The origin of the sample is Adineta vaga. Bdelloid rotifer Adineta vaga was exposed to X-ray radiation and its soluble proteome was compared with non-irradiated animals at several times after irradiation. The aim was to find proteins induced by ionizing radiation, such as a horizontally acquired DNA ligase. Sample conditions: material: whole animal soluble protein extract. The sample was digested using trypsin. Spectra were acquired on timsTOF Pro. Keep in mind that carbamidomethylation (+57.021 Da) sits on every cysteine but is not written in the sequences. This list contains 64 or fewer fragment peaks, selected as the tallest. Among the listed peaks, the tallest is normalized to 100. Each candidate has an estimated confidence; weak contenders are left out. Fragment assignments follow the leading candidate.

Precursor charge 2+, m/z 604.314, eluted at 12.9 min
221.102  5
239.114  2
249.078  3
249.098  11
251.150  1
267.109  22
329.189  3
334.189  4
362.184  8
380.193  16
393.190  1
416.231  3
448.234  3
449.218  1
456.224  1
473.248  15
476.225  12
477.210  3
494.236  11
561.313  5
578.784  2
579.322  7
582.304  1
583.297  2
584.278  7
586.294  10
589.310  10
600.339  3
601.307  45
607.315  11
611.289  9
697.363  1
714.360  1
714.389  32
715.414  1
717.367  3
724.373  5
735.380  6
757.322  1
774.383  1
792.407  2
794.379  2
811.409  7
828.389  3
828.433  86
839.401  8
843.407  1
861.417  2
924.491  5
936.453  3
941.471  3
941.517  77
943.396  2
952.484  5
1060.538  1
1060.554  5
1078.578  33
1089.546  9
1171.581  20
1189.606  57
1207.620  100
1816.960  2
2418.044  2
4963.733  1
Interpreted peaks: a(2) at 239.114, b(2)-H2O at 249.098, internal HL at 251.150, b(2) at 267.109, y(3) at 329.189, b(3)-H2O at 362.184, b(3) at 380.193, y(4) at 416.231, y(5)-NH3 at 456.224, y(5) at 473.248, b(4)-H2O at 476.225, b(4)-NH3 at 477.210, b(4) at 494.236, a(5) at 579.322, y(6)-H2O at 583.297, y(6)-NH3 at 584.278, b(5)-H2O at 589.310, y(6) at 601.307, b(5) at 607.315, y(7)-NH3 at 697.363, y(7) at 714.389, b(6)-H2O at 717.367, b(6) at 735.380, b(7)-H2O at 774.383, b(7) at 792.407, y(8)-NH3 at 811.409, y(8) at 828.433, b(8)-H2O at 861.417, y(9)-NH3 at 924.491, b(9) at 936.453, y(9) at 941.517, y(10)-H2O at 1060.554, y(10) at 1078.578, prec at 1207.620
Possible peptides:
  EHLNIQGSGPR, 0.99
Chemical formula: C50H82N18O17
Monoisotopic mass: 1206.6105 Da
Explained intensity: 76%
Observed mass: 1206.613 Da
Residues whose order the peaks leave open: P10-R11